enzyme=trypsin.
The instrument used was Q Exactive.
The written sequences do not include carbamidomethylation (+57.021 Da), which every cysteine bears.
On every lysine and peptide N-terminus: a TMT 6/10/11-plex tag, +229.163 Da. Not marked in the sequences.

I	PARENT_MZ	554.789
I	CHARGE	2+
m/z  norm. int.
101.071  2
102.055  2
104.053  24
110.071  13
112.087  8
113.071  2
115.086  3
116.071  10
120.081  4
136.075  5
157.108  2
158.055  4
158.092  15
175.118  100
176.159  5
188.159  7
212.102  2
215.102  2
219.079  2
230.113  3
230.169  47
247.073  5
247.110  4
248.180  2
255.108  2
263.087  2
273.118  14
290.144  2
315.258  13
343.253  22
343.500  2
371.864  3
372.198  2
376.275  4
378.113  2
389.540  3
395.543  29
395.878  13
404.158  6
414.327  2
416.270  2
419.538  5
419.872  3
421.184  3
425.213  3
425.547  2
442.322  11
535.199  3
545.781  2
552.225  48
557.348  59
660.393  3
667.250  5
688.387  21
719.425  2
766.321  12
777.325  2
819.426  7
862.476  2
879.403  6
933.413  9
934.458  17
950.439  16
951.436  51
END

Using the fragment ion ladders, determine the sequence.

The precursor at m/z 554.789, charge 2+, has a neutral mass of 1107.563 Da.

y series, read from the C-terminus, starting from water plus a proton (19.018):
y1 175.118: +156.100 = R
y2 290.144: +115.026 = D
y3 421.184: +131.040 = M
y4 552.225: +131.041 = M
y5 667.250: +115.025 = D
y6 766.321: +99.071 = V
The last y ion falls 342.25 short of MH+, which corresponds to L/I with the terminal +229.16

b ions, from the N-terminus, starting at a proton (1.007):
b1 343.253: +342.246 = L/I with the terminal +229.16
b2 442.322: +99.069 = V
b3 557.348: +115.026 = D
b4 688.387: +131.039 = M
b5 819.426: +131.039 = M
b6 934.458: +115.032 = D
Difference between MH+ less water and the last b ion: 156.10 = R

Result: LVDMMDR, 1107.562 Da (calculated). These steps cannot tell L from I.

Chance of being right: 99%
Peak assignments: 175.118: y(1) | 290.144: y(2) | 421.184: y(3) | 552.225: y(4) | 667.250: y(5) | 766.321: y(6) | 343.253: b(1) | 442.322: b(2) | 557.348: b(3) | 688.387: b(4) | 819.426: b(5) | 934.458: b(6) | 157.108: y(1)-18 | 158.092: y(1)-17 | 273.118: y(2)-17 | 404.158: y(3)-17 | 535.199: y(4)-17 | 315.258: a(1) | 414.327: a(2) | 660.393: a(4) | 545.781: p-18^2 | 215.102: VD internal | 219.079: DM-28 internal | 247.073: DM internal | 263.087: MM internal | 378.113: DMM internal | 104.053: M immonium | 112.087: R-17 immonium | 230.169: intact tag